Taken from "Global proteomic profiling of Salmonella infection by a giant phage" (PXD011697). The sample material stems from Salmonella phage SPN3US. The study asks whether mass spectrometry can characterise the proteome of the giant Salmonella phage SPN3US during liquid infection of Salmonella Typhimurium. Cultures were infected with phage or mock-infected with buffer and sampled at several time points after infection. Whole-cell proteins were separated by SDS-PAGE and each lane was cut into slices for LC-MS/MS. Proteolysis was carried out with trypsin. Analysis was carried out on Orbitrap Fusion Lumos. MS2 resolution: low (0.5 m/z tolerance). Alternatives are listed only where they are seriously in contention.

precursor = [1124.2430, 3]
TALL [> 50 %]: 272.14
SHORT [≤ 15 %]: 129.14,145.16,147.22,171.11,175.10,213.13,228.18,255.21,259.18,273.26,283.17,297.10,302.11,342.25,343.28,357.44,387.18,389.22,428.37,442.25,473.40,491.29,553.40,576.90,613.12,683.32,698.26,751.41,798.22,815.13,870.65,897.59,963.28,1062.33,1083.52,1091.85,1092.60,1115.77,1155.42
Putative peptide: TADGKDYLVVATTRPETILGDTGVAVNPEDPR (0.45); TADGKDYLVVATTRPETLLGDTGVAVNPEDPR (0.45)
The sequence fits with Ile and with Leu.
Observed mass: 3369.707 Da
Fragment ions, taking the likeliest candidate: 175.10 [y1] | 272.14 [y2] | 387.18 [y3] | 613.12 [y5] | 751.41 [b7] | 963.28 [b9] | 1062.33 [b10]